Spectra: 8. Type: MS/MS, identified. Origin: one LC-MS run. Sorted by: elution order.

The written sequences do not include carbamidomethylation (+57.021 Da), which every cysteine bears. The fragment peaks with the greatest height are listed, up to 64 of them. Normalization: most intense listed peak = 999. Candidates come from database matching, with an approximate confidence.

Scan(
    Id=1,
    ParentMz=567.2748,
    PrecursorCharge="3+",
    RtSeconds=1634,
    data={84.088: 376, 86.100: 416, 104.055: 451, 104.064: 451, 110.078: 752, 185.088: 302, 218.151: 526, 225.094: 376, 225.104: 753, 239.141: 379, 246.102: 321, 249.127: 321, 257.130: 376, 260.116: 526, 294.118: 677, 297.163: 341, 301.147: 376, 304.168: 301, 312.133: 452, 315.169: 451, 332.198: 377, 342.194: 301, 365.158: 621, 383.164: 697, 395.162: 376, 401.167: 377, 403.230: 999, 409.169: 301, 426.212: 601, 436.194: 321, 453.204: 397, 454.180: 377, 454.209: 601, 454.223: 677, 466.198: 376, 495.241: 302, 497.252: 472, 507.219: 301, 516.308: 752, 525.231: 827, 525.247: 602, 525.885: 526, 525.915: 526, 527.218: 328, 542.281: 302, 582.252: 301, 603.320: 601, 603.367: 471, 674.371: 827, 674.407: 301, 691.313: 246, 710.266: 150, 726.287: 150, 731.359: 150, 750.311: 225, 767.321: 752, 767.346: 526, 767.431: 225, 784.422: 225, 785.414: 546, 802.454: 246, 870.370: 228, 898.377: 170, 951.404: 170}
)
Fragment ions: {"y4+": 403.230, "y7+": 674.371, "y5+": 516.308, "b4+": 383.164, "b3-H2O+": 294.118, "b4-H2O+": 365.158, "b6+": 525.247, "a5+": 426.212, "b5+": 454.209, "y8-NH3+": 785.414, "y2+": 218.151, "b9+": 767.346, "a6+": 497.252, "b3+": 312.133, "immonium M": 104.055, "y3-NH3+": 315.169, "y3+": 332.198, "b2+": 225.094, "b5-H2O+": 436.194, "y8+": 802.454, "b9-NH3+": 750.311, "y8-H2O+": 784.422, "b10+": 898.377}
Possible peptides:
- SHSAAAQGGMQASLANAK (0.99)
Calculated monoisotopic mass: 1698.8108 Da | Matched intensity: 42% | Bond coverage: 12 of 17 | Organism: Helicobacter pylori

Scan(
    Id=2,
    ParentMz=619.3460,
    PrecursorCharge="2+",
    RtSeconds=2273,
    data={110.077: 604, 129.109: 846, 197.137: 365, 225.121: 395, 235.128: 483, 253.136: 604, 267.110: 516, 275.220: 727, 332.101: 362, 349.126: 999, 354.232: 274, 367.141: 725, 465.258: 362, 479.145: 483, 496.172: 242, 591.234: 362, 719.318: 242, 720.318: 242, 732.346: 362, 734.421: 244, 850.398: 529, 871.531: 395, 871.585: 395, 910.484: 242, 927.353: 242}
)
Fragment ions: {"b3-H2O+": 349.126, "b3+": 367.141, "b7+": 850.398, "b4-NH3+": 479.145, "b4+": 496.172, "b6-H2O+": 719.318}
Possible peptides:
- NDHEIQLLKK (0.85)
Calculated monoisotopic mass: 1236.6826 Da | Matched intensity: 29% | Bond coverage: 3 of 9

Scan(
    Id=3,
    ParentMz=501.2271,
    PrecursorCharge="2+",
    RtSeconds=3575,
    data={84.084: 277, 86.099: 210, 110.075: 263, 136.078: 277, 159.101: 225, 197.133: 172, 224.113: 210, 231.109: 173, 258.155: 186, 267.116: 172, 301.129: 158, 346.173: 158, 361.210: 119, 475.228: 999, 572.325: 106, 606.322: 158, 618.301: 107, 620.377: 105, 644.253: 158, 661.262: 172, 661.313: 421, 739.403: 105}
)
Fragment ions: {"y4+": 475.228, "y5+": 661.313}
Possible peptides:
- [Gln->pyro-Glu]-QSAAWENGR (0.90)
Calculated monoisotopic mass: 1000.4363 Da | Matched intensity: 29% | Bond coverage: 2 of 8 | Organism: Helicobacter pylori

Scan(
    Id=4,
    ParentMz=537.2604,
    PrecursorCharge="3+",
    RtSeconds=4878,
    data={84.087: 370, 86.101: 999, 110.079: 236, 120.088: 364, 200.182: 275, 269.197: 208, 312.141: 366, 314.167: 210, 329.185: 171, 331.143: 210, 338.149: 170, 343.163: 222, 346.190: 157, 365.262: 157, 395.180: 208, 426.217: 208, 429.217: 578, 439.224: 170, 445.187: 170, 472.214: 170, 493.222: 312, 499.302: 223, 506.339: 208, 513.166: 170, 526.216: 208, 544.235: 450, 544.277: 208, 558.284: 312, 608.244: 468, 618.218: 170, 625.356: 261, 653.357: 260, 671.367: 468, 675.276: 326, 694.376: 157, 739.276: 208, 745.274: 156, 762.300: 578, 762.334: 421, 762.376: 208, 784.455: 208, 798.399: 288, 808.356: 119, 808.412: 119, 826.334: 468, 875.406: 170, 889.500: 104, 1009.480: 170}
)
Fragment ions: {"y4-CH4SO+": 429.217, "y5+": 608.244, "b6+": 671.367, "y7+": 826.334, "y4+": 493.222, "b5+": 558.284, "b6-H2O+": 653.357, "internal-VEN": 343.163, "y6+": 739.276, "b7+": 784.455, "y8-CH4SO+": 875.406}
Possible peptides:
- KVENSLISMDM[Oxidation]NGR (0.90)
Calculated monoisotopic mass: 1608.7600 Da | Matched intensity: 28% | Bond coverage: 6 of 13

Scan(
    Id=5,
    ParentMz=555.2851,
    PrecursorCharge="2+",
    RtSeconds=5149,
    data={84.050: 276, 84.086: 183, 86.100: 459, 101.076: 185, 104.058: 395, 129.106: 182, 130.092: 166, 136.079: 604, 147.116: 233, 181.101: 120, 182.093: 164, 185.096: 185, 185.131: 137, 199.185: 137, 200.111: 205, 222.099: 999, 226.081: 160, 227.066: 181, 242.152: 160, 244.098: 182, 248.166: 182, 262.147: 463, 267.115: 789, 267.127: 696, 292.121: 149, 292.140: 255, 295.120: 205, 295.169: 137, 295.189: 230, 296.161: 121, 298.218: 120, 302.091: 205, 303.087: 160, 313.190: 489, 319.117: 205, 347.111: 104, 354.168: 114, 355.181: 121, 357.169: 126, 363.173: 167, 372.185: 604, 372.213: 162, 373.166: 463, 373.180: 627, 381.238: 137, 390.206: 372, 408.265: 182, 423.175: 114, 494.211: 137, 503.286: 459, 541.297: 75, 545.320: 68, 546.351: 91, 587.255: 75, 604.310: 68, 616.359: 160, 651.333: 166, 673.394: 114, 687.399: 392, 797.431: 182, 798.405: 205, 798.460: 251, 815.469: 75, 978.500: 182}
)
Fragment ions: {"a2+": 267.115, "immonium Y": 136.079, "y3-H2O+": 372.185, "internal-QAL": 313.190, "y2+": 262.147, "y3-NH3+": 373.166, "immonium L/I": 86.100, "y4+": 503.286, "y6+": 687.399, "y3+": 390.206, "y1+": 147.116, "y5+": 616.359, "b4+": 494.211, "b3+": 423.175, "y7+": 815.469}
Possible peptides:
- MYQALIQDK (0.99)
Calculated monoisotopic mass: 1108.5587 Da | Matched intensity: 37% | Bond coverage: 7 of 8 | Organism: Helicobacter pylori

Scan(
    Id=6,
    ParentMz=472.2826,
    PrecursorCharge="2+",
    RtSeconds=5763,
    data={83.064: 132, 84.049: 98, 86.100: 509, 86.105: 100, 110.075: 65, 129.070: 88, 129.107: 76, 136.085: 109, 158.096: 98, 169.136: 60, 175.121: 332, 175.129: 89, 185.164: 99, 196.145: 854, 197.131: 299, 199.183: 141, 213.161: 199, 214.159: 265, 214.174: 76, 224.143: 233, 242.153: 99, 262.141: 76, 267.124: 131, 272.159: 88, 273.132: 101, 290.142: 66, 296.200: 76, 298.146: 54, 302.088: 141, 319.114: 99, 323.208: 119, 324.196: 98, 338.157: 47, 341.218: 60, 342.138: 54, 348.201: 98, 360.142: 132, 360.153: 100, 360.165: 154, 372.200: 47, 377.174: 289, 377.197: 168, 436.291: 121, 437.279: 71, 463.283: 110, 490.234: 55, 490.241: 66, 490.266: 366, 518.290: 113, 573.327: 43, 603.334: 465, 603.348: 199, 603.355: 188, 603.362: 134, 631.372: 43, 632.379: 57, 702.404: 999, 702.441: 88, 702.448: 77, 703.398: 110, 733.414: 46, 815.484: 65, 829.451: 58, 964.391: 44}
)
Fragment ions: {"y6+": 702.404, "y4+": 490.266, "y1+": 175.121, "y3+": 377.174, "a2+": 214.159, "b2-H2O+": 224.143, "y5+": 603.348, "b4-H2O+": 436.291, "b3-H2O+": 323.208, "parent-H2O++": 463.283, "y3-NH3+": 360.153, "b2+": 242.153, "b3-NH3+": 324.196, "b4-NH3+": 437.279, "y2+": 290.142, "y7+": 815.484, "b3+": 341.218}
Possible peptides:
- QIVLISDR (0.99)
Calculated monoisotopic mass: 942.5498 Da | Matched intensity: 37% | Bond coverage: 7 of 7 | Organism: Helicobacter pylori

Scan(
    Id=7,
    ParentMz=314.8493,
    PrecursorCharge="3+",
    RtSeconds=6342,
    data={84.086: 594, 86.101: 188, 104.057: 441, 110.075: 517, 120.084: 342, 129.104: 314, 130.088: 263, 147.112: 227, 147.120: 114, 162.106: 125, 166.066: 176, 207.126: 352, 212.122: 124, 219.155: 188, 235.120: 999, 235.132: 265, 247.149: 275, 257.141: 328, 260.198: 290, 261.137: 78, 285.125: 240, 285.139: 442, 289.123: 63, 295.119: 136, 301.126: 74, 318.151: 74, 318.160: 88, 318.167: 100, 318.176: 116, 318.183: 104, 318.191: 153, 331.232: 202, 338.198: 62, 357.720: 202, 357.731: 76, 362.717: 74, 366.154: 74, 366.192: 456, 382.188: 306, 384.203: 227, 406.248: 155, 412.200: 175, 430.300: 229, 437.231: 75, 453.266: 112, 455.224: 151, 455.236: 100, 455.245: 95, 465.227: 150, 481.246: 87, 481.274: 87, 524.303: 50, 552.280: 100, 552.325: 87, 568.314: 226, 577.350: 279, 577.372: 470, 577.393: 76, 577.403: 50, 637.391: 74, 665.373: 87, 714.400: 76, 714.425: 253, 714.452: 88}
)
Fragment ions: {"y5+": 577.372, "immonium F": 120.084, "internal-PHF": 382.188, "y2+": 260.198, "y1-NH3+": 130.088, "y6+": 714.425, "y4+": 430.300, "y1+": 147.112, "internal-HFV": 384.203, "y3+": 331.232, "y6++": 357.720, "y7++": 406.248, "internal-HFVA": 455.236, "internal-PHFVAL": 665.373, "b3+": 366.154}
Possible peptides:
- MPHFVALK (0.99)
Calculated monoisotopic mass: 941.5157 Da | Matched intensity: 27% | Bond coverage: 7 of 7 | Organism: Helicobacter pylori

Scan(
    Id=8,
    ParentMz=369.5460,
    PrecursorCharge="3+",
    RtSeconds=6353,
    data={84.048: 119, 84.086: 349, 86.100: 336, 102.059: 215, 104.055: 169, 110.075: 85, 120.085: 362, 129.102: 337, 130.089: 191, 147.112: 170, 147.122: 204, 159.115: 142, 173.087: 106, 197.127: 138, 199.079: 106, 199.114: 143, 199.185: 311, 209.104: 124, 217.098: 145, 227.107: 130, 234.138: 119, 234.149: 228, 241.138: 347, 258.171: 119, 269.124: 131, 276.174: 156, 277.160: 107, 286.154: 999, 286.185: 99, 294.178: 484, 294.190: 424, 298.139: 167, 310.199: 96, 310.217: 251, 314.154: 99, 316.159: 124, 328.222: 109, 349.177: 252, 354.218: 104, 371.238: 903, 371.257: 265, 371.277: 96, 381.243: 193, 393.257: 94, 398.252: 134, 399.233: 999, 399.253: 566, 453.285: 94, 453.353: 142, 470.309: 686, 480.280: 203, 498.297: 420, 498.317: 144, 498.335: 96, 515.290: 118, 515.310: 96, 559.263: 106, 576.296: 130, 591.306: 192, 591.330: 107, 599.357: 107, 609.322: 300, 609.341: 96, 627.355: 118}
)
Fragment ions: {"b2+": 286.154, "b3+": 399.233, "a3+": 371.238, "a4+": 470.309, "y2+": 294.178, "b4+": 498.297, "b4-NH3++": 241.138, "y1-H2O+": 129.102, "y5+": 609.322, "b6-NH3++": 349.177, "y4+": 480.280, "y5-H2O+": 591.306, "y1-NH3+": 130.089, "y1+": 147.112, "y3++": 197.127, "b2-NH3+": 269.124, "b5+": 627.355, "b5-H2O+": 609.341, "y3+": 393.257}
Possible peptides:
- RELVESVFK (0.99)
Calculated monoisotopic mass: 1105.6132 Da | Matched intensity: 48% | Bond coverage: 7 of 8 | Organism: Helicobacter pylori

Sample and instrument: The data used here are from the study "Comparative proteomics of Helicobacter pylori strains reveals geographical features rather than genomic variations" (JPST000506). Conditions of this sample: organism: Helicobacter pylori. The proteins were cleaved with trypsin.